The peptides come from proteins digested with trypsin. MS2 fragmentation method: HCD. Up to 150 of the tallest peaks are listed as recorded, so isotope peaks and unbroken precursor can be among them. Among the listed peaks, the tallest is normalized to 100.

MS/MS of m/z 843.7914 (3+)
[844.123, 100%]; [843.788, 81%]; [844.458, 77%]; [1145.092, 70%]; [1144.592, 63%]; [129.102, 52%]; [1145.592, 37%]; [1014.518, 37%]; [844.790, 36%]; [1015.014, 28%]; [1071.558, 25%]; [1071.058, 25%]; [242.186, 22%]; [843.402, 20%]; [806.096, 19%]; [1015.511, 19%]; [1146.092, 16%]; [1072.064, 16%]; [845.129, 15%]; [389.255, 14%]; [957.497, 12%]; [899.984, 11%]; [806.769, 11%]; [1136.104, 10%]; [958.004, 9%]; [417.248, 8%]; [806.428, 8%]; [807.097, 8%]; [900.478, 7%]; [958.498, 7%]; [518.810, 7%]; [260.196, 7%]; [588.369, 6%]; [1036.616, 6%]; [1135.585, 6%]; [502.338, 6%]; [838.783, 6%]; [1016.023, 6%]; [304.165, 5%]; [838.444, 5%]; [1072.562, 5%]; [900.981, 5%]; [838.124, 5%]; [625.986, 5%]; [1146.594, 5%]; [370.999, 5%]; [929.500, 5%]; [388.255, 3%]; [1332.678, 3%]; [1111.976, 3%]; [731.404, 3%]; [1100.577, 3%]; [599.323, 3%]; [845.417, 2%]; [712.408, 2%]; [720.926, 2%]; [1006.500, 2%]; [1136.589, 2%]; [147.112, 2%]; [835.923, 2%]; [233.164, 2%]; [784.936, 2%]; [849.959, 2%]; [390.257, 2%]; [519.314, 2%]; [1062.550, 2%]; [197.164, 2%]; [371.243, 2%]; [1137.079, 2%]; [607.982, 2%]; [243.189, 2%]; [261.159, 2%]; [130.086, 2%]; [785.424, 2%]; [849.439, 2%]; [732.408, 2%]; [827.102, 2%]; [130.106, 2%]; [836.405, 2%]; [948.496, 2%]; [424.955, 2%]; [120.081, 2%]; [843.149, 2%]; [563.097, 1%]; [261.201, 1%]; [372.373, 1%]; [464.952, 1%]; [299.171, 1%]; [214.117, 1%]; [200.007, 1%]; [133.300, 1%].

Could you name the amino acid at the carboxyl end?
K (lysine).

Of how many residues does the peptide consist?
The peptide has 23 residues.

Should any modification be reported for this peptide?
No, none to report.

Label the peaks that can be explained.
y1 (147.11), y2 (260.20), y4 (388.26), y6 (588.37), y9 (929.50), y15^2+ (784.94), y17^2+ (899.98), y18^2+ (957.50), y19^2+ (1014.52), y20^2+ (1071.06), y21^2+ (1144.59), y22^3+ (806.10), b2 (242.19), b3 (389.26), b4 (502.34), b6 (731.40), b21^2+ (1135.59), y1-18 (129.10), y1-17 (130.09), y18-18^2+ (948.50), b3-18 (371.24), b19-18^2+ (1062.55), prec-17^3+ (838.12), prec^3+ (843.79), int(FL-28) (233.16), int(FL) (261.16), imm. F (120.08), y1-18 M+1 (130.11), b2 M+1 (243.19), y2 M+1 (261.20), b3 M+1 (390.26), b6 M+1 (732.41), y22^3+ M+1 (806.43), y22^3+ M+2 (806.77), y22^3+ M+3 (807.10), prec^3+ M+1 (844.12), prec^3+ M+2 (844.46), prec^3+ M+3 (844.79), y17^2+ M+1 (900.48), y17^2+ M+2 (900.98), y18^2+ M+1 (958.00), y18^2+ M+2 (958.50), y19^2+ M+1 (1015.01), y19^2+ M+2 (1015.51), y20^2+ M+1 (1071.56), y20^2+ M+2 (1072.06), y20^2+ M+3 (1072.56), y21^2+ M+1 (1145.09), y21^2+ M+2 (1145.59), y21^2+ M+3 (1146.09)

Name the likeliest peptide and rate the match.
LKFLNDTEELAVARPEDTVGALK (99%)